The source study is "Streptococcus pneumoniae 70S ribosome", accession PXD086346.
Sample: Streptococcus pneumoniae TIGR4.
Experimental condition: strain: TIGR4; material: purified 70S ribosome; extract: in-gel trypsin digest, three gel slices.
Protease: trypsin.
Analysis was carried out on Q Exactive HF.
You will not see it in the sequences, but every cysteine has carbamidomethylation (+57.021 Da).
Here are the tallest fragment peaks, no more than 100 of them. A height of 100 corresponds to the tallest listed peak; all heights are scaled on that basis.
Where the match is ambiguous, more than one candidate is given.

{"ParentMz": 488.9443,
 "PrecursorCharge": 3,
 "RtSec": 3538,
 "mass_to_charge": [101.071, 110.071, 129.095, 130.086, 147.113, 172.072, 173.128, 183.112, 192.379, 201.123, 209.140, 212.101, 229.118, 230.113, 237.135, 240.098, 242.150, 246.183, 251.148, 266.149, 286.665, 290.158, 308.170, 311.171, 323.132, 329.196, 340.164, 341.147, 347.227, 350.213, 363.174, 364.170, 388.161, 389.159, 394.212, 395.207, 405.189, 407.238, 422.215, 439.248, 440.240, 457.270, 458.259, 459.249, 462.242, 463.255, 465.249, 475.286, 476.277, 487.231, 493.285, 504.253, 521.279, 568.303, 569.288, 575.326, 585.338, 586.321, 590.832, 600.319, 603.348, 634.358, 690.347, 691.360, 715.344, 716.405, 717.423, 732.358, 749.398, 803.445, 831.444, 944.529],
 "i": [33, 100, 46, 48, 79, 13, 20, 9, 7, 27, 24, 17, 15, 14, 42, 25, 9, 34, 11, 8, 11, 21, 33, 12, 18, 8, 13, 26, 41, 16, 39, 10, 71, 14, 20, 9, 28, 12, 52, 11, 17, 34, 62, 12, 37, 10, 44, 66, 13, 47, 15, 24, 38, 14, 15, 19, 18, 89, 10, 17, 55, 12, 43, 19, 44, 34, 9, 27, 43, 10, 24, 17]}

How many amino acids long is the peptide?
Residue count: 13.

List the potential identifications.
NGIHVIDLQQTVK
Est. probability: 99%
Alternative assignments: none found

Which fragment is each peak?
110.071 is immonium H; 586.321 is y5-NH3; 147.113 is y1; 475.286 is y4; 458.259 is y4-NH3; 603.348 is y5; 422.215 is b4; 130.086 is y1-NH3; 749.398 is b7; 237.135 is internal-HV; 347.227 is y3; 521.279 is b5; 457.270 is y4-H2O; 246.183 is y2; 101.071 is immonium Q; 308.170 is internal-GIH; 405.189 is b4-NH3; 201.123 is internal-TV; 732.358 is b7-NH3; 504.253 is b5-NH3; 209.140 is internal-HV-CO; 831.444 is y7; 173.128 is internal-TV-CO; 585.338 is y5-H2O; 944.529 is y8; 212.101 is internal-QT-H2O; 229.118 is internal-ID; 493.285 is a5; 230.113 is internal-QT; 172.072 is b2; 634.358 is b6; 407.238 is internal-GIHV; 251.148 is internal-IH; 590.832 is y10^2+; 183.112 is internal-TV-H2O; 242.150 is internal-LQ